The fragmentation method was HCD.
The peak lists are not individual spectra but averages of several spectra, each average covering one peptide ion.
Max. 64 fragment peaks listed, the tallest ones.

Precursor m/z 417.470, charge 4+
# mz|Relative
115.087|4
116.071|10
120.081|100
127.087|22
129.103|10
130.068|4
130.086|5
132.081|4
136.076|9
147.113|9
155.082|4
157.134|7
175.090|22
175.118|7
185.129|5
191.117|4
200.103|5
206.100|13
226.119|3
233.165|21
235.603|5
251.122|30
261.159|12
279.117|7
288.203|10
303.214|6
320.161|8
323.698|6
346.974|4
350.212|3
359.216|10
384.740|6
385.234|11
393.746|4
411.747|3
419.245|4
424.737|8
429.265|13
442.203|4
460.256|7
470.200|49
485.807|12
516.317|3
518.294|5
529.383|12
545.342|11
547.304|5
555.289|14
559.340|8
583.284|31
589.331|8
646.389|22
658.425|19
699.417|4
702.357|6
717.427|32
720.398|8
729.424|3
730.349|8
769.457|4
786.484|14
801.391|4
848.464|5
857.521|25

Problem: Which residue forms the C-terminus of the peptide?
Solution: Lysine (K)

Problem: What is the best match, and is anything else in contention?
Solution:
1. ESDRLFAMATELRK: 0.99

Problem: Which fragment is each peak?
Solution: 147.113 (y1) | 303.214 (y2) | 545.342 (y4) | 646.389 (y5) | 323.698 (y5²⁺) | 717.427 (y6) | 359.216 (y6²⁺) | 848.464 (y7) | 424.737 (y7²⁺) | 460.256 (y8²⁺) | 129.103 (y1-H2O) | 130.086 (y1-NH3) | 699.417 (y6-H2O) | 350.212 (y6-H2O²⁺) | 470.200 (b4-H2O) | 235.603 (b4-H2O²⁺) | 583.284 (b5-H2O) | 730.349 (b6-H2O) | 801.391 (b7-H2O) | 233.165 (LF-CO internal) | 261.159 (LF internal) | 120.081 (imm F)

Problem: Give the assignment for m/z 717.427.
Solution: Identity of m/z 717.427: y6 - the last 6 residues (ATELRK), charge 1+.

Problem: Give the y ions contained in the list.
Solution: y1, y2, y4, y5, y6, y7 and y8.